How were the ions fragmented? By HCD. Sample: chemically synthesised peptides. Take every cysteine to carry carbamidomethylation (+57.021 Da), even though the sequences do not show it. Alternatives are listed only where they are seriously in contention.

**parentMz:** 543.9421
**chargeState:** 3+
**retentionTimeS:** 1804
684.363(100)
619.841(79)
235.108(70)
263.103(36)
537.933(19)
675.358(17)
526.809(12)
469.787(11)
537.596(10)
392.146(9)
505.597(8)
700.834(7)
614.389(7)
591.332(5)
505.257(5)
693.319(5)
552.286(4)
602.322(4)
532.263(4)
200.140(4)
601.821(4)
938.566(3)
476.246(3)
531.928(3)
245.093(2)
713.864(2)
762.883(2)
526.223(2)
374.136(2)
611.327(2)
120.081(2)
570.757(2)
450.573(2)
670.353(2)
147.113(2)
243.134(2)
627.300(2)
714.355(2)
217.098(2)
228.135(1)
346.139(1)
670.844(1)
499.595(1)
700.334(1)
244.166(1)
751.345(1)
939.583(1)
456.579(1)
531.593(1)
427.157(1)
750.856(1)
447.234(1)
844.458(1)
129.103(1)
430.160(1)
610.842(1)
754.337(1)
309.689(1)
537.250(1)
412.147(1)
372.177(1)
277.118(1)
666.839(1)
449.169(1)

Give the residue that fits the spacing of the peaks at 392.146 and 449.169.
The gap equals 57.023 and corresponds to glycine (G), which has a residue mass of 57.021.

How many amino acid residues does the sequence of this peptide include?
14 amino acid residues.

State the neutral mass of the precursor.
Evaluating 3 × (m/z − 1.00728) gives 1628.804 Da.

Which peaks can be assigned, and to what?
* 120.081 = Imm-F
* 129.103 = y1-18
* 147.113 = y1
* 200.140 = int. QV-28
* 228.135 = int. QV
* 235.108 = a2
* 243.134 = int. LE
* 245.093 = b2-18
* 263.103 = b2
* 277.118 = int. FE
* 374.136 = b3-18
* 392.146 = b3
* 430.160 = int. EGEN
* 449.169 = b4
* 456.579 = y12(3+)
* 469.787 = y8(2+)
* 505.597 = y13(3+)
* 526.809 = y9(2+)
* 591.332 = y10(2+)
* 610.842 = y11-18(2+)
* 611.327 = y11-17(2+)
* 614.389 = y5
* 619.841 = y11(2+)
* 675.358 = y12-18(2+)
* 684.363 = y12(2+)
* 938.566 = y8

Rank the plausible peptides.
DFEGENPQVPKLEK
Reliability: 99%